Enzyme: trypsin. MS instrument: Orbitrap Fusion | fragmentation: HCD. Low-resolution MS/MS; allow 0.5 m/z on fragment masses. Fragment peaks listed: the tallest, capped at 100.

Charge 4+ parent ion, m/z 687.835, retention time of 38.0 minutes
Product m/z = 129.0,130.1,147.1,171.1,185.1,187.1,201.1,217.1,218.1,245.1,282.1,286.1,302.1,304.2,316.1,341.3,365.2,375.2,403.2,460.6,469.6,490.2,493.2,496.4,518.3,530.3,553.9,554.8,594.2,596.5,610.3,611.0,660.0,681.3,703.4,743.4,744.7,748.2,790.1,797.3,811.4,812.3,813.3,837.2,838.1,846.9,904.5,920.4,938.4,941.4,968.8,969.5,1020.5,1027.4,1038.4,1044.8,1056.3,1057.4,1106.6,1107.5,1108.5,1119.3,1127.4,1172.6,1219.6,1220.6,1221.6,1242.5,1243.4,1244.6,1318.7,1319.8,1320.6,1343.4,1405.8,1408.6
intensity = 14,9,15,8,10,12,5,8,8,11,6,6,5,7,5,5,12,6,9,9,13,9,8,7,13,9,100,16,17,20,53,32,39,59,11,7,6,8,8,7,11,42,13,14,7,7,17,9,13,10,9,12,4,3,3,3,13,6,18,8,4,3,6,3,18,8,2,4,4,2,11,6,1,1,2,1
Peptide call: LTHRLTDTPAIVSTDADEMSTQM[Oxidation]AK - very high
Mods: oxidation on M23
Explained intensity: 68%
Bond coverage: 16 of 24
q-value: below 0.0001
Marked peaks:
129.0	y1-H2O
147.1	y1
187.1	a2
201.1	y2-NH3
341.3	y6^2+
365.2	y3
469.6	b13^3+ or b8^2+
490.2	b4-H2O
493.2	y4
518.3	b9^2+
553.9	b10^2+
594.2	y5
610.3	b11^2+
660.0	b12^2+
681.3	y6
703.4	b13^2+
811.4	b15^2+
812.3	y7
813.3	y7 isotope
846.9	b16^2+
904.5	b17^2+
920.4	b8-H2O
938.4	b8
941.4	y8
969.5	b18^2+
1038.4	y9-H2O
1056.3	y9
1057.4	y9 isotope
1106.6	b10
1107.5	b10 isotope
1127.4	y10
1219.6	b11
1220.6	b11 isotope
1242.5	y11
1318.7	b12
1319.8	b12 isotope
1343.4	y12
1405.8	b13